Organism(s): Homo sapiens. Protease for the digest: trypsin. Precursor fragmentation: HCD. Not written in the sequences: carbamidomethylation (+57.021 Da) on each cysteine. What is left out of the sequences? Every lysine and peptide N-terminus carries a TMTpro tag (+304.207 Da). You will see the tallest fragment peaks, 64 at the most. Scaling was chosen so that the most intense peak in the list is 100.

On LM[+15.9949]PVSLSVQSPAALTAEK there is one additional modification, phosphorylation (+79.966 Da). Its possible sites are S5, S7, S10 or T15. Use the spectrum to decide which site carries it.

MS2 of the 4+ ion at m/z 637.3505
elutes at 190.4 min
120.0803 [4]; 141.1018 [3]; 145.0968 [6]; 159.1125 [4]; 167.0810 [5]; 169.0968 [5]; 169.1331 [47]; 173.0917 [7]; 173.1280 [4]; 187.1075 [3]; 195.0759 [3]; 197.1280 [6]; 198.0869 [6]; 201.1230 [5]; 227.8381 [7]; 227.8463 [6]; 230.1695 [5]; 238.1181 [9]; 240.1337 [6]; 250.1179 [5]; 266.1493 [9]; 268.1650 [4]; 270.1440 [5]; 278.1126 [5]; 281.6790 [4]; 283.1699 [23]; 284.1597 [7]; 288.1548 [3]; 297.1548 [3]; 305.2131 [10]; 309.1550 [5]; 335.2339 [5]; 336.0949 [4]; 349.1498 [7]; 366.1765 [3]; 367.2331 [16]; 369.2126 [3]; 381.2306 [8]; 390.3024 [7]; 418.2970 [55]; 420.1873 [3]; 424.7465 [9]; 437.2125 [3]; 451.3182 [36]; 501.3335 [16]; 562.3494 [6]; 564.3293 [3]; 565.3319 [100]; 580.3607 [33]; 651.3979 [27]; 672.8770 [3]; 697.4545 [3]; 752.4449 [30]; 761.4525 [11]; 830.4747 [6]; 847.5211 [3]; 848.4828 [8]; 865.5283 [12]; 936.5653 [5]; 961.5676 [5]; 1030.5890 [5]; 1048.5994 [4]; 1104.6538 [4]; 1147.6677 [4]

Result: site S10, LM[+15.9949]PVSLSVQS[+79.9663]PAALTAEK. Placement on S10 fits b7 at 1048.5994 and b8 at 1147.6677; placement on S7 does not. When tested against b5 at 848.4828, b6 at 961.5676 and b7 at 1048.5994, the placement at S10 holds and the placement at S5 does not. The signal assigned to y4 at 752.4449, y5 at 865.5283 and y6 at 936.5653 is compatible with S10 and not with T15.

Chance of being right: 98%
Ion assignments:
141.1018: PA-28 internal
145.0968: TA-28 internal
159.1125: VS-28 internal
169.0968: PA internal
169.1331: PV-28 internal
173.0917: TA internal
173.1280: SL-28 internal
187.1075: VS internal
197.1280: PV internal
201.1230: SL internal
240.1337: PAA internal
266.1493: PVS-18 internal
270.1440: SLS-18 internal
281.6790: y2-18^2+
284.1597: PVS internal
288.1548: SLS internal
305.2131: tag ion
336.0949: S[+79.9663]PA internal
390.3024: a1
418.2970: b1
451.3182: y1
501.3335: b2-64
562.3494: y2-18
565.3319: b2
580.3607: y2
651.3979: y3
697.4545: b4-64
752.4449: y4
761.4525: b4
830.4747: b5-18
847.5211: y5-18
848.4828: b5
865.5283: y5
936.5653: y6
961.5676: b6
1030.5890: b7-18
1048.5994: b7
1104.6538: y8
1147.6677: b8